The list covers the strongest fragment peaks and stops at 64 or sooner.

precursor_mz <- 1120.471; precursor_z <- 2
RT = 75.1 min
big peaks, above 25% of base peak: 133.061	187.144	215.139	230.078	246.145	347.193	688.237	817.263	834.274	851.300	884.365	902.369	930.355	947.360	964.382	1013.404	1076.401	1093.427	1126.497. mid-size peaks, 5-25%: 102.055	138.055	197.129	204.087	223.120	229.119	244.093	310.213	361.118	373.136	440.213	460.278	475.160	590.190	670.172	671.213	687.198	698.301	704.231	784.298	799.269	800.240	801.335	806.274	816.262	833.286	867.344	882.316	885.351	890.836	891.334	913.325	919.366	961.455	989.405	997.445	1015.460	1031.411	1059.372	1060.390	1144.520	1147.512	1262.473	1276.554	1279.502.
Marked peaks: 133.061: y1; 246.145: y2; 347.193: y3; 460.278: y4; 961.455: y8; 1147.512: y10; 1276.554: y11; 230.078: b2; 361.118: b3; 475.160: b4; 590.190: b5; 704.231: b6; 851.300: b7; 964.382: b8; 1093.427: b9; 1279.502: b11; 229.119: y2-NH3; 833.286: b7-H2O; 834.274: b7-NH3; 947.360: b8-NH3; 1076.401: b9-NH3; 1262.473: b11-NH3; 187.144: int LT-CO; 197.129: int LT-H2O; 215.139: int LT; 244.093: int EN; 373.136: int EEN; 102.055: Imm-E
Best match: DNMNDNFLEGEEENELTLN
Estimated confidence: 0.99
Chemical formula: C91H138N24O40S | Matched intensity: 59% | Bonds covered: 13 of 18 | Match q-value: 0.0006 | Species: Homo sapiens | Stretches of unproven order: D1-N2, G10-E11, E12-E15

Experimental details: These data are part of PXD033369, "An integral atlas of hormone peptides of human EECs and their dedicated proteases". The sample is from Homo sapiens. Sample details: genotype: CPE knockout. No protease was added before measurement. Mass spectrometer used: Orbitrap Exploris 480.